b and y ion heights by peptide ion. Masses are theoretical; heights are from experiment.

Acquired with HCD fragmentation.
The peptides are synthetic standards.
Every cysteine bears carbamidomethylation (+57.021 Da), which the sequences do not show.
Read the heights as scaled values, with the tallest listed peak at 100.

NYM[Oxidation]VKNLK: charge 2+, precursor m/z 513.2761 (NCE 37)
moz = 147.113 | i = 100.0 | annotation = y1
moz = 260.197 | i = 33.6 | annotation = y2
moz = 278.114 | i = 45.6 | annotation = b2
moz = 374.240 | i = 85.2 | annotation = y3
moz = 374.723 | i = 38.5 | annotation = y6 2+
moz = 425.149 | i = 48.1 | annotation = b3
moz = 456.255 | i = 51.0 | annotation = y7 2+
moz = 502.335 | i = 71.6 | annotation = y4
moz = 524.217 | i = 9.9 | annotation = b4
moz = 601.403 | i = 92.8 | annotation = y5
moz = 652.312 | i = 8.2 | annotation = b5
moz = 748.439 | i = 75.0 | annotation = y6
moz = 766.355 | i = 12.4 | annotation = b6
moz = 879.439 | i = 4.7 | annotation = b7
moz = 911.502 | i = 10.5 | annotation = y7

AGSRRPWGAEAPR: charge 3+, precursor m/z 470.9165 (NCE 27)
moz = 129.066 | i = 10.7 | annotation = b2
moz = 175.119 | i = 29.3 | annotation = y1
moz = 264.654 | i = 35.8 | annotation = b5 2+
moz = 272.172 | i = 8.4 | annotation = y2
moz = 343.209 | i = 47.1 | annotation = y3
moz = 372.199 | i = 4.0 | annotation = b4
moz = 406.220 | i = 7.6 | annotation = b7 2+
moz = 434.730 | i = 6.9 | annotation = b8 2+
moz = 442.225 | i = 18.2 | annotation = y8 2+
moz = 470.249 | i = 100.0 | annotation = b9 2+
moz = 472.251 | i = 33.6 | annotation = y4
moz = 520.275 | i = 13.6 | annotation = y9 2+
moz = 528.300 | i = 7.3 | annotation = b5
moz = 534.770 | i = 94.4 | annotation = b10 2+
moz = 543.289 | i = 20.3 | annotation = y5
moz = 570.289 | i = 85.7 | annotation = b11 2+
moz = 600.310 | i = 55.6 | annotation = y6
moz = 618.815 | i = 28.0 | annotation = b12 2+
moz = 786.389 | i = 7.6 | annotation = y7
moz = 883.442 | i = 18.6 | annotation = y8

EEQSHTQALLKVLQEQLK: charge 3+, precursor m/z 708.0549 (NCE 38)
moz = 147.113 | i = 50.2 | annotation = y1
moz = 259.092 | i = 14.3 | annotation = b2
moz = 260.197 | i = 35.0 | annotation = y2
moz = 387.151 | i = 9.2 | annotation = b3
moz = 388.255 | i = 16.5 | annotation = y3
moz = 420.678 | i = 3.6 | annotation = b7 2+
moz = 456.196 | i = 11.1 | annotation = b8 2+
moz = 474.183 | i = 2.3 | annotation = b4
moz = 493.306 | i = 13.5 | annotation = y8 2+
moz = 517.298 | i = 38.5 | annotation = y4
moz = 549.848 | i = 2.2 | annotation = y9 2+
moz = 611.242 | i = 12.8 | annotation = b5
moz = 645.357 | i = 41.9 | annotation = y5
moz = 682.862 | i = 3.0 | annotation = b12 2+
moz = 712.290 | i = 23.4 | annotation = b6
moz = 756.461 | i = 7.8 | annotation = y13 2+
moz = 758.441 | i = 97.0 | annotation = y6
moz = 824.991 | i = 6.8 | annotation = y14 2+
moz = 840.348 | i = 23.9 | annotation = b7
moz = 857.509 | i = 100.0 | annotation = y7
moz = 868.507 | i = 8.7 | annotation = y15 2+
moz = 911.385 | i = 77.5 | annotation = b8
moz = 985.604 | i = 51.7 | annotation = y8
moz = 1024.469 | i = 47.9 | annotation = b9
moz = 1098.688 | i = 21.7 | annotation = y9
moz = 1137.553 | i = 27.8 | annotation = b10
moz = 1211.772 | i = 8.9 | annotation = y10
moz = 1282.809 | i = 9.5 | annotation = y11

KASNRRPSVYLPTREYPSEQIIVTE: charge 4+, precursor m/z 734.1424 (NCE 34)
moz = 148.060 | i = 30.5 | annotation = y1
moz = 249.108 | i = 63.7 | annotation = y2
moz = 348.177 | i = 3.1 | annotation = y3
moz = 357.212 | i = 2.2 | annotation = b6 2+
moz = 580.320 | i = 1.4 | annotation = b10 2+
moz = 636.862 | i = 1.8 | annotation = b11 2+
moz = 640.346 | i = 7.1 | annotation = b16 3+
moz = 701.708 | i = 11.2 | annotation = b18 3+
moz = 732.372 | i = 1.5 | annotation = y12 2+
moz = 744.722 | i = 35.5 | annotation = b19 3+
moz = 787.408 | i = 100.0 | annotation = b20 3+
moz = 825.103 | i = 83.7 | annotation = b21 3+
moz = 862.798 | i = 60.1 | annotation = b22 3+
moz = 895.821 | i = 19.6 | annotation = b23 3+
moz = 929.503 | i = 2.5 | annotation = b24 3+
moz = 1180.609 | i = 4.7 | annotation = b20 2+
moz = 1293.693 | i = 1.9 | annotation = b22 2+

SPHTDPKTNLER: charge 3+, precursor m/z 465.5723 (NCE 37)
moz = 175.119 | i = 22.3 | annotation = y1
moz = 185.092 | i = 6.7 | annotation = b2
moz = 209.126 | i = 1.1 | annotation = y3 2+
moz = 266.148 | i = 0.6 | annotation = y4 2+
moz = 269.616 | i = 0.3 | annotation = b5 2+
moz = 316.672 | i = 0.2 | annotation = y5 2+
moz = 322.151 | i = 8.2 | annotation = b3
moz = 380.719 | i = 12.8 | annotation = y6 2+
moz = 417.246 | i = 10.2 | annotation = y3
moz = 423.199 | i = 1.6 | annotation = b4
moz = 429.246 | i = 29.6 | annotation = y7 2+
moz = 486.759 | i = 0.3 | annotation = y8 2+
moz = 531.289 | i = 26.7 | annotation = y4
moz = 537.283 | i = 0.9 | annotation = y9 2+
moz = 538.226 | i = 12.0 | annotation = b5
moz = 605.812 | i = 1.4 | annotation = y10 2+
moz = 632.336 | i = 100.0 | annotation = y5
moz = 635.278 | i = 0.3 | annotation = b6
moz = 760.431 | i = 30.6 | annotation = y6
moz = 857.484 | i = 10.3 | annotation = y7
moz = 972.511 | i = 1.2 | annotation = y8
moz = 1073.559 | i = 1.1 | annotation = y9

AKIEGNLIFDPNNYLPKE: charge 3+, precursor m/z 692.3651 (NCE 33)
moz = 148.060 | i = 5.5 | annotation = y1
moz = 200.139 | i = 10.6 | annotation = b2
moz = 276.155 | i = 22.0 | annotation = y2
moz = 307.169 | i = 2.9 | annotation = b6 2+
moz = 313.223 | i = 5.3 | annotation = b3
moz = 325.181 | i = 0.3 | annotation = y5 2+
moz = 363.711 | i = 4.5 | annotation = b7 2+
moz = 373.208 | i = 100.0 | annotation = y3
moz = 420.253 | i = 0.9 | annotation = b8 2+
moz = 439.224 | i = 1.0 | annotation = y7 2+
moz = 442.266 | i = 6.3 | annotation = b4
moz = 486.292 | i = 18.3 | annotation = y4
moz = 487.751 | i = 33.8 | annotation = y8 2+
moz = 499.287 | i = 5.1 | annotation = b5
moz = 545.264 | i = 1.6 | annotation = y9 2+
moz = 551.301 | i = 1.1 | annotation = b10 2+
moz = 613.330 | i = 17.2 | annotation = b6
moz = 649.356 | i = 6.0 | annotation = y5
moz = 656.848 | i = 0.5 | annotation = b12 2+
moz = 713.870 | i = 1.3 | annotation = b13 2+
moz = 726.414 | i = 48.0 | annotation = b7
moz = 763.398 | i = 6.0 | annotation = y6
moz = 795.402 | i = 1.1 | annotation = b14 2+
moz = 839.499 | i = 17.2 | annotation = b8
moz = 877.441 | i = 6.1 | annotation = y7
moz = 938.478 | i = 0.4 | annotation = y16 2+
moz = 974.494 | i = 29.2 | annotation = y8
moz = 986.567 | i = 3.6 | annotation = b9
moz = 1089.521 | i = 6.9 | annotation = y9
moz = 1101.594 | i = 12.7 | annotation = b10
moz = 1236.589 | i = 11.3 | annotation = y10
moz = 1312.690 | i = 0.9 | annotation = b12
moz = 1349.674 | i = 0.5 | annotation = y11
moz = 1426.733 | i = 0.8 | annotation = b13